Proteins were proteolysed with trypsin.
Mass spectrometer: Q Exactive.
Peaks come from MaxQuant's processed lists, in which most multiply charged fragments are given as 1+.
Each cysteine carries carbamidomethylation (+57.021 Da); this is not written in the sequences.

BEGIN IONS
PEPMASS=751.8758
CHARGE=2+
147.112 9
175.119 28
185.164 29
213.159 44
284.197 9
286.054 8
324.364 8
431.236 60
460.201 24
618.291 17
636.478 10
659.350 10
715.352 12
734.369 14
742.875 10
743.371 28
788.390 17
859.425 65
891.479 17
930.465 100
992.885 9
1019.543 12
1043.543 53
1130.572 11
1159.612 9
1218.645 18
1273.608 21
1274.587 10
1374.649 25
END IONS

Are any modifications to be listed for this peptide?
The answer is no.

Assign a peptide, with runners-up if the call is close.
KTDDLAAELDGAQR - firm

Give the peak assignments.
m/z 930.465: y9
m/z 859.425: y8
m/z 431.236: y4
m/z 1043.543: y10
m/z 175.119: y1
m/z 1374.649: y13
m/z 460.201: b4
m/z 1273.608: y12
m/z 788.390: y7
m/z 742.875: precursor-H2O++
m/z 659.350: y6

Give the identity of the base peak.
Ion y9 is the peak at m/z 930.465: the last 9 residues (AAELDGAQR), charge 1+.

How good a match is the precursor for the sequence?
The theoretical m/z is 751.8759, which gives an error of -0.1 ppm.

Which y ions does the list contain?
y1, y4, y6, y7, y8, y9, y10, y12 and y13.